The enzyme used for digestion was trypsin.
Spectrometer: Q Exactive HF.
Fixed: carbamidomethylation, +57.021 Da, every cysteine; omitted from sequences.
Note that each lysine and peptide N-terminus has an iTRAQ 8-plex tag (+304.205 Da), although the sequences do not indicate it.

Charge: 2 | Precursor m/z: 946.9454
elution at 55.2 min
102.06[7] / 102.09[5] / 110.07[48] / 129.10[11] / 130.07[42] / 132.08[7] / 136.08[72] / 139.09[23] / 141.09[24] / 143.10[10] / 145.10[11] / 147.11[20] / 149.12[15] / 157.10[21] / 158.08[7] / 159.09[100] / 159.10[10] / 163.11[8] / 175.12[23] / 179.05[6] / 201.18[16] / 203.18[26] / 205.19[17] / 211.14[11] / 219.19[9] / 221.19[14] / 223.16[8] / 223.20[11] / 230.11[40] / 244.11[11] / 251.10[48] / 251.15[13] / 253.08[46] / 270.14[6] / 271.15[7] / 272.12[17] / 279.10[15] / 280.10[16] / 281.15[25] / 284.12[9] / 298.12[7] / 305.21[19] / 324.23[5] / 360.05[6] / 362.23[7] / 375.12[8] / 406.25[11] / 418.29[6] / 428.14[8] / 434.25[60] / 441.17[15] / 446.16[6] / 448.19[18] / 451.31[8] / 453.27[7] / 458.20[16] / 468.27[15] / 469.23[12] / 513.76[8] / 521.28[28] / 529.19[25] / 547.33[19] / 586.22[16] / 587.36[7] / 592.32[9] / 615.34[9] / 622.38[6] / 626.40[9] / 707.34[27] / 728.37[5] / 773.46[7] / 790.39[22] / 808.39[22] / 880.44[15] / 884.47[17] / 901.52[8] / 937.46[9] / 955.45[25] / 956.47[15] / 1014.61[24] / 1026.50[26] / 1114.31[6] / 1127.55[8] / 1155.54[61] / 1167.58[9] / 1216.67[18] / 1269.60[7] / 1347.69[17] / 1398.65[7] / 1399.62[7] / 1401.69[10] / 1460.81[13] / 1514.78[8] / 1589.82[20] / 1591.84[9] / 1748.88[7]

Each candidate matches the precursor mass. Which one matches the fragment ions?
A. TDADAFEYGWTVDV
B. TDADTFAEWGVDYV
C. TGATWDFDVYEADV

TDADTFAEWGVDYV (B).

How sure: 0.99
What each peak is: imm. E = 102.06; imm. Y = 136.08; imm. W = 159.09; internal GVD = 272.12; y2 = 281.15; cleaved tag = 305.21; b1 = 406.25; internal WGVD = 458.20; b2 = 521.28; b3 = 592.32; b4 = 707.34; b5-H2O = 790.39; b5 = 808.39; b6-H2O = 937.46; b6 = 955.45; b7 = 1026.50; a8 = 1127.55; b8 = 1155.54; b10 = 1398.65